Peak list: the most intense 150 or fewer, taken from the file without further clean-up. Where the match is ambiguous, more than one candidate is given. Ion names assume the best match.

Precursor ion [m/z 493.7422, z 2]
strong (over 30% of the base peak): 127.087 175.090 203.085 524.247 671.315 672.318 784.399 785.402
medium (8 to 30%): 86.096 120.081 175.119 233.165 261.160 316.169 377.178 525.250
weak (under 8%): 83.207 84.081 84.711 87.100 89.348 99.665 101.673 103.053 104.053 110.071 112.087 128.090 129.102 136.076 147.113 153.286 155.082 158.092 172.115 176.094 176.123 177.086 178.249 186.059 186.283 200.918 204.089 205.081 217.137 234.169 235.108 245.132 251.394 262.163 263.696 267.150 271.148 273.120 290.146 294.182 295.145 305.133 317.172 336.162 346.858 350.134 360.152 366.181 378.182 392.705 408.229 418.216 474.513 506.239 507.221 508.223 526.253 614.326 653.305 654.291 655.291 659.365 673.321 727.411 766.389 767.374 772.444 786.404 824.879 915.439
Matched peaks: y1 175.12, y2 290.15, y3 377.18, y4 524.25, y5 671.32, y5^2+ 336.16, y6 784.40, y6^2+ 392.71, y7 915.44, b2 203.09, b3 316.17, y1-NH3 158.09, y2-NH3 273.12, y3-NH3 360.15, y4-H2O 506.24, y4-NH3 507.22, y5-H2O 653.31, y5-NH3 654.29, y6-H2O 766.39, y6-NH3 767.37, a2 175.09, int. ML-CO 217.14, int. LF-CO 233.17, int. FS 235.11, int. ML 245.13, int. LF 261.16, int. FF-CO 267.15, int. FF 295.15, int. FSD 350.13, int. LFF 408.23, immonium L/I 86.10, immonium M 104.05, immonium R-NH3 112.09, immonium F 120.08, immonium L/I iso1 87.10, a2 iso1 176.09, y1 iso1 176.12, b2 iso1 204.09, int. LF-CO iso1 234.17, int. LF iso1 262.16, b3 iso1 317.17, y3 iso1 378.18, y4-NH3 iso1 508.22, y4 iso1 525.25, y4 iso2 526.25, y5-NH3 iso1 655.29, y5 iso1 672.32, y5 iso2 673.32, y6 iso1 785.40, y6 iso2 786.40
ID: AMLFFSDR
Posterior probability: 0.99
Competing matches: none in contention
Elemental formula: C45H67N11O12S
Calculated mass: 985.4691 Da
Mass error: +0.7 ppm
Share of listed intensity explained: 88%
Bond coverage: 7 of 7
Order not fixed by the main ion series: none

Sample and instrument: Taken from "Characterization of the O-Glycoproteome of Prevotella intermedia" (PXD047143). The sample analysed here came from Prevotella intermedia ATCC 25611 = DSM 20706. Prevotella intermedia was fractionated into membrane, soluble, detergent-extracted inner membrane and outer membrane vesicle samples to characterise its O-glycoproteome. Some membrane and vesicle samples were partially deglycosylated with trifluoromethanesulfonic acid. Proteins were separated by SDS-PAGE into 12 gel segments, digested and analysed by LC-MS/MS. Recorded for this sample: strain: ATCC 25611. Proteins were digested with trypsin. Tandem mass spectra were obtained on Orbitrap Fusion Lumos.